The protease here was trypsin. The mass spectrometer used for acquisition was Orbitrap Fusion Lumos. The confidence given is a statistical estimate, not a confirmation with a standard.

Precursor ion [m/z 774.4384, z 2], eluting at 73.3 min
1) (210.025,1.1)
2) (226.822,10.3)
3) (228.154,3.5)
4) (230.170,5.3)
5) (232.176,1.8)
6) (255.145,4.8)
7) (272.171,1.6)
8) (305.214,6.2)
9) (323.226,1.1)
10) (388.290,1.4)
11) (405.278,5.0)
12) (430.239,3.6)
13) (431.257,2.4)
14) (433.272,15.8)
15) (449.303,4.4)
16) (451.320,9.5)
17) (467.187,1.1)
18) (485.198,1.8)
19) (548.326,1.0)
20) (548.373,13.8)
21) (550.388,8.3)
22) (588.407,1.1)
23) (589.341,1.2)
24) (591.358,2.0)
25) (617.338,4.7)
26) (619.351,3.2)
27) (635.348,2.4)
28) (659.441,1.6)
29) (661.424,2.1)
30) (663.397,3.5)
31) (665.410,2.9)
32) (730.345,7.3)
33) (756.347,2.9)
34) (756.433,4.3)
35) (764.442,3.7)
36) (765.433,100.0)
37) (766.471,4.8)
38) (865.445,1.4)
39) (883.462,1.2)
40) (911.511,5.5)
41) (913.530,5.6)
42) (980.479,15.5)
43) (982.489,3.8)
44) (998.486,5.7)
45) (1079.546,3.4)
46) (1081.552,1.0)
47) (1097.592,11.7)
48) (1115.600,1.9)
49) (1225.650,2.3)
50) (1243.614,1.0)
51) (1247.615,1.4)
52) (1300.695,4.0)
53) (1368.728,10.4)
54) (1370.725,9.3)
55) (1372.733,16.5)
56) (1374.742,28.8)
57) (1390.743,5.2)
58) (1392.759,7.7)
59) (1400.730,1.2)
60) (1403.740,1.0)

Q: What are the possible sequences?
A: (+304.21)-QW(+15.99)FTDVK(+304.21)
How sure: high
Other possibilities: n/a

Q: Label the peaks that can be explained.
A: cleaved tag = 305.214; a1 = 405.278; b1 = 433.272; y1 = 451.320; y2 = 550.388; b2-18 = 617.338; b2 = 635.348; y3 = 665.410; p-18(2+) = 765.433; y4 = 766.471; b4-18 = 865.445; b4 = 883.462; y5 = 913.530; b5-18 = 980.479; b5 = 998.486; b6-18 = 1079.546; y6-18 = 1097.592; y6 = 1115.600

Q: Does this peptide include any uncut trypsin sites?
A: No, none.

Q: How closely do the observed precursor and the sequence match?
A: The m/z calculates to 774.4393, so the error is -1.2 ppm.

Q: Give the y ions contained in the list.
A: y1, y2, y3, y4, y5 and y6.